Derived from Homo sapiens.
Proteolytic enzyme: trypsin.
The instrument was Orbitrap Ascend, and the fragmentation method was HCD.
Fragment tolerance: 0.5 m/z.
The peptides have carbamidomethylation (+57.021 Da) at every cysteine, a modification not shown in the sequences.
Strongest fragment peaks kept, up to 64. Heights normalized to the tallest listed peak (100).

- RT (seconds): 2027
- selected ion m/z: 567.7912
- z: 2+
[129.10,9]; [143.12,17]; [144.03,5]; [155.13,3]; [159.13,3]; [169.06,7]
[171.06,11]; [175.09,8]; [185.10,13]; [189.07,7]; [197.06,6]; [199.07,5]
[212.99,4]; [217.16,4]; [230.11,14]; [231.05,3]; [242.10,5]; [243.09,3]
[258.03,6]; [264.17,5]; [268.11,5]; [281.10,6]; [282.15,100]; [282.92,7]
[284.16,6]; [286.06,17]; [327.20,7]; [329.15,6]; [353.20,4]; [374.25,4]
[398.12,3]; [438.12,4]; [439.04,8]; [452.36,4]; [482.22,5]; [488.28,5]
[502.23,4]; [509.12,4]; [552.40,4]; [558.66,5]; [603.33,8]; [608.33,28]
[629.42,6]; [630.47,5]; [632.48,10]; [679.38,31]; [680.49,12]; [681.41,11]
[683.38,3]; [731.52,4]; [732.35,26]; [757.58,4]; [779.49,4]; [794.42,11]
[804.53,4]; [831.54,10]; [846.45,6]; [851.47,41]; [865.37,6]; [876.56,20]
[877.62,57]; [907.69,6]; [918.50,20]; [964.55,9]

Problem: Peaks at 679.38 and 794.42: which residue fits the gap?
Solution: The two peaks differ by 115.04; this matches aspartate (D), residue mass 115.03.

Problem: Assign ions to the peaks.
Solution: y1 (185.10) | y2 (282.15) | y5 (608.33) | y6 (679.38) | y7 (794.42) | y8 (851.47) | y9 (964.55) | b2 (171.06) | y2-18 (264.17) | a2 (143.12) | y6 13C (680.49)

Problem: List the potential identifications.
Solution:
1) GLLGDAPNDPR(+10) 0.99